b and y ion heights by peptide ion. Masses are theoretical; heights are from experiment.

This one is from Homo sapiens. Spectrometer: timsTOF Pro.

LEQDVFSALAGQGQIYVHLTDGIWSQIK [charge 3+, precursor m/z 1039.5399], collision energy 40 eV
585.288 [83%] (b5),
732.356 [75%] (b6),
890.425 [34%] (b8),
1035.536 [51%] (b19²⁺),
1074.547 [18%] (b10),
1114.097 [57%] (y20²⁺),
1149.616 [18%] (y21²⁺),
1193.132 [100%] (y22²⁺)

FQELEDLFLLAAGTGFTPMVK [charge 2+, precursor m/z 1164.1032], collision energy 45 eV
474.274 [67%] (y4),
518.261 [70%] (b4),
575.322 [85%] (y5),
722.391 [21%] (y6),
762.330 [100%] (b6),
779.412 [79%] (y7),
875.415 [69%] (b7),
937.481 [81%] (y9),
1008.518 [71%] (y10),
1022.483 [77%] (b8),
1079.555 [74%] (y11),
1135.567 [23%] (b9),
1192.639 [40%] (y12),
1305.724 [68%] (y13)

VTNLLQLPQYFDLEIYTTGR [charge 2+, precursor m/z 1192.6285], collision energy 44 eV
315.166 [12%] (b3),
428.250 [57%] (b4),
434.236 [18%] (y4),
541.334 [73%] (b5),
597.299 [38%] (y5),
669.393 [70%] (b6),
710.383 [83%] (y6),
782.477 [100%] (b7),
839.426 [28%] (y7),
879.530 [11%] (b8),
1602.780 [16%] (y13)

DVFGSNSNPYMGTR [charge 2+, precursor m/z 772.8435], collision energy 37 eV
333.188 [50%] (y3),
464.229 [36%] (y4),
506.225 [59%] (b5),
707.299 [100%] (b7),
724.345 [79%] (y6),
821.342 [27%] (b8),
838.388 [43%] (y7),
925.420 [29%] (y8),
1039.463 [59%] (y9),
1081.458 [67%] (b10),
1126.495 [9%] (y10),
1183.516 [49%] (y11),
1330.584 [29%] (y12)

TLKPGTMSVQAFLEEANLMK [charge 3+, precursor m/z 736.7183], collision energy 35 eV
458.252 [100%] (b9²⁺),
474.247 [81%] (y8²⁺),
505.280 [60%] (y4),
547.781 [75%] (y9²⁺),
557.800 [61%] (b11²⁺),
576.317 [35%] (y5),
598.356 [42%] (b6),
631.334 [90%] (b12²⁺),
705.360 [42%] (y6),
729.396 [79%] (b7),
816.428 [24%] (b8),
834.403 [44%] (y7),
915.497 [38%] (b9),
947.487 [45%] (y8),
1043.555 [26%] (b10),
1094.555 [78%] (y9),
1114.593 [42%] (b11),
1165.592 [34%] (y10),
1261.661 [25%] (b12),
1293.651 [26%] (y11)

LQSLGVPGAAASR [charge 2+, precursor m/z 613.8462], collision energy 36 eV
329.182 [55%] (b3),
499.287 [55%] (b5),
629.337 [90%] (y7),
728.405 [61%] (y8),
785.426 [100%] (y9),
898.510 [60%] (y10),
985.543 [60%] (y11)

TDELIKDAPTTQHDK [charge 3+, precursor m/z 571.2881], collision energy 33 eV
264.132 [8%] (y4²⁺),
346.124 [72%] (b3),
399.199 [71%] (y3),
459.209 [60%] (b4),
657.333 [100%] (b12²⁺),
729.353 [82%] (y6),
815.415 [40%] (b7),
826.405 [33%] (y7),
897.442 [78%] (y8),
1012.469 [55%] (y9)

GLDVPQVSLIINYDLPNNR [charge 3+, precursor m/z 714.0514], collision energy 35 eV
250.632 [100%] (y4²⁺),
286.140 [75%] (b3),
385.208 [50%] (b4),
500.258 [57%] (y4),
610.320 [26%] (b6),
613.342 [37%] (y5),
728.369 [68%] (y6),
796.420 [54%] (b8),
878.473 [69%] (y15²⁺),
891.432 [5%] (y7),
928.007 [59%] (y16²⁺),
1005.475 [41%] (y8),
1022.588 [35%] (b10),
1118.559 [31%] (y9),
1431.759 [43%] (y12)

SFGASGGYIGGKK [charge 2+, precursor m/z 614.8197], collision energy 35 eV
275.208 [54%] (y2),
389.251 [38%] (y4),
502.335 [44%] (y5),
727.305 [53%] (b8),
840.389 [46%] (b9),
954.432 [100%] (b11),
1082.526 [27%] (b12)

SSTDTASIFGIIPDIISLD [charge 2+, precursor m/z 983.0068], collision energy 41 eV
334.161 [88%] (y3),
447.245 [49%] (y4),
492.194 [66%] (b5),
650.263 [31%] (b7),
763.347 [65%] (b8),
772.409 [100%] (y7),
885.493 [68%] (y8),
967.437 [59%] (b10),
1055.598 [69%] (y10),
1080.521 [75%] (b11),
1193.605 [27%] (b12),
1202.667 [11%] (y11)

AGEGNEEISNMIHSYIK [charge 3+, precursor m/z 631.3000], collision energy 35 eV
423.260 [43%] (y3),
510.292 [17%] (y4),
546.779 [100%] (y9²⁺),
603.321 [75%] (y10²⁺),
647.351 [48%] (y5),
760.435 [31%] (y6),
817.896 [47%] (y14²⁺),
891.476 [24%] (y7),
1005.519 [48%] (y8),
1092.551 [58%] (y9),
1205.635 [51%] (y10)

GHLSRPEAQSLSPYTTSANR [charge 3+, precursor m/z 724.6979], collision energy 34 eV
308.172 [84%] (b3),
447.231 [49%] (y4),
455.225 [66%] (y8²⁺),
488.752 [49%] (b9²⁺),
498.741 [68%] (y9²⁺),
532.268 [100%] (b10²⁺),
551.305 [78%] (b5),
588.810 [47%] (b11²⁺),
632.326 [74%] (b12²⁺),
649.326 [54%] (y6),
680.852 [36%] (b13²⁺),
812.390 [31%] (y7),
909.442 [38%] (y8),
932.961 [48%] (y17²⁺),
976.496 [22%] (b9),
989.503 [46%] (y18²⁺),
996.474 [40%] (y9),
1176.612 [30%] (b11),
1196.591 [36%] (y11)